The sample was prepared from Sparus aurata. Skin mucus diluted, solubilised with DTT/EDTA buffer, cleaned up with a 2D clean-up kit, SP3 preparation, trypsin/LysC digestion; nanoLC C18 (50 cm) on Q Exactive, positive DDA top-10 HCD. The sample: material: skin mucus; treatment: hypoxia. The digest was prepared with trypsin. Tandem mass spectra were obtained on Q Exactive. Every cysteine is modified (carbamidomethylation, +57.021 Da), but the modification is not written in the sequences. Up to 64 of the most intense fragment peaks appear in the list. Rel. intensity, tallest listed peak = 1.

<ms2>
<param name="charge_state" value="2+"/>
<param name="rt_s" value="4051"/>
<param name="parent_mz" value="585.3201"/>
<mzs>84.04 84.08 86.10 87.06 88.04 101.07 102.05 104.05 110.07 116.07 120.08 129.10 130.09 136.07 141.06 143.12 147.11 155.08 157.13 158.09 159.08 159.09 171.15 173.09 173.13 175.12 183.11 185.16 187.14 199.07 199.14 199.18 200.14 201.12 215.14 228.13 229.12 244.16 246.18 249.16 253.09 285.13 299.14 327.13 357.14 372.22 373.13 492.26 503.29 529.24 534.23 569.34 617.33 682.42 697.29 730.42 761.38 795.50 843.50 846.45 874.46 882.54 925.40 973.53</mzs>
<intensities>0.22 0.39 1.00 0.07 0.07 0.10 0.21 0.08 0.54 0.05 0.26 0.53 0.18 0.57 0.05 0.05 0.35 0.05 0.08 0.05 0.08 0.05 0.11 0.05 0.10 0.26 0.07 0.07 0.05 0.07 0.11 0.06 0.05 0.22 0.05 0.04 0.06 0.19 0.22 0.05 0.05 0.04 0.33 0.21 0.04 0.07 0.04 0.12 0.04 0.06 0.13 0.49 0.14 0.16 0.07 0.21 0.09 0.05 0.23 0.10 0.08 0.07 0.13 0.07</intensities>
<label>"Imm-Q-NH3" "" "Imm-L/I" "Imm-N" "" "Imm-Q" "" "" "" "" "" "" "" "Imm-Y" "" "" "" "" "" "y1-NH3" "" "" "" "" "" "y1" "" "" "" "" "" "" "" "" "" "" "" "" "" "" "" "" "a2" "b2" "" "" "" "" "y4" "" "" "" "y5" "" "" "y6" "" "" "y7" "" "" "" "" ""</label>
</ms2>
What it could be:
1. YYIINTVQR, 99%
PTMs: none
Molecular formula: C54H84N14O15
Theoretical neutral mass: 1168.6241 Da
Mass error: +1.4 ppm
Backbone bonds with an ion: 5 of 8
Source protein: WD repeat-containing protein 91 (WDR91, A0A671VCJ1)
Residues: 94-102
Observed mass: 1168.626 Da
Residues the ladder does not order: T6-Q8